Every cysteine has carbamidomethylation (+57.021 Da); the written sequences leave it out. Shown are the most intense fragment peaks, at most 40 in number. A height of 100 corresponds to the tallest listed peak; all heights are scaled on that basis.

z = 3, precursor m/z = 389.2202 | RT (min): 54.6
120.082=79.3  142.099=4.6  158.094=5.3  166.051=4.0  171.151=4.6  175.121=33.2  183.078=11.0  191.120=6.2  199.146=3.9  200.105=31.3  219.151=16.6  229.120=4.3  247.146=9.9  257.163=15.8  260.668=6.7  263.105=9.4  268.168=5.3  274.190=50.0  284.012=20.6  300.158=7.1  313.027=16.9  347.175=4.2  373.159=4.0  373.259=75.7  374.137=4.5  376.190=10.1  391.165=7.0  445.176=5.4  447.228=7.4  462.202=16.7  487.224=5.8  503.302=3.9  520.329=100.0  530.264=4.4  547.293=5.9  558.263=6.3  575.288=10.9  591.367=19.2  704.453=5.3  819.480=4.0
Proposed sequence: AQFDLAFVVR, probability 0.99
Modified residues: none
Elemental formula: C55H84N14O14
Theoretical neutral mass: 1164.6291 Da
Explained intensity: 88%
Backbone bonds with an ion: 8 of 9
Protein's organism: Homo sapiens
Precursor neutral mass: 1164.639 Da
Ion assignments: y1 = 175.121; y2 = 274.190; y3 = 373.259; y4 = 520.329; y4++ = 260.668; y5 = 591.367; y6 = 704.453; y7 = 819.480; b2 = 200.105; b3 = 347.175; b4 = 462.202; b5 = 575.288; y1-NH3 = 158.094; y2-NH3 = 257.163; y4-NH3 = 503.302; b2-NH3 = 183.078; b4-NH3 = 445.176; b5-NH3 = 558.263; a5 = 547.293; VV-CO internal = 171.151; VV internal = 199.146; FV-CO internal = 219.151; DL internal = 229.120; FV internal = 247.146; FD internal = 263.105; DLA internal = 300.158; FDL internal = 376.190; QFD internal = 391.165; FDLA internal = 447.228; F immonium = 120.082

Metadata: Organism: Homo sapiens. For digestion, trypsin was used. The fragmentation method was HCD.